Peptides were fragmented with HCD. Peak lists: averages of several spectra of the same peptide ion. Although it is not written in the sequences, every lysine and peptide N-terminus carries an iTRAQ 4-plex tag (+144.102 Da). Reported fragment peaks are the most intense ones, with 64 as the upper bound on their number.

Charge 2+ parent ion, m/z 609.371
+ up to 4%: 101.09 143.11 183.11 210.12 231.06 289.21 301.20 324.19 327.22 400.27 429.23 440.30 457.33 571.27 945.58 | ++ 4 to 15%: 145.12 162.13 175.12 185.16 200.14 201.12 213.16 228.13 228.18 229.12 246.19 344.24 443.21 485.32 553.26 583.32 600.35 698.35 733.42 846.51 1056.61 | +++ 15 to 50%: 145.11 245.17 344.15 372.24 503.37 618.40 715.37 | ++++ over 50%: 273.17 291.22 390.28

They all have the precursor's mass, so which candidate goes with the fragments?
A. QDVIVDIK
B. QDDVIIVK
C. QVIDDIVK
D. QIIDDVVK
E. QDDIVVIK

The answer is C.

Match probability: 99%
Fragment matches: y1 at 291.22 | b1 at 273.17 | y2 at 390.28 | whole tag at 145.11 | b2 at 372.24 | y3 at 503.37 | b5 at 715.37 | int IDD at 344.15 | y4 at 618.40 | a1 at 245.17 | b4 at 600.35 | b5-17 at 698.35 | y5 at 733.42 | int VIDD at 443.21 | b3 at 485.32 | int VI-28 at 185.16 | y6 at 846.51 | a2 at 344.24 | int ID-28 at 201.12 | int ID at 229.12 | int VI at 213.16 | b4-17 at 583.32 | y7 at 945.58 | a3 at 457.33 | int DD at 231.06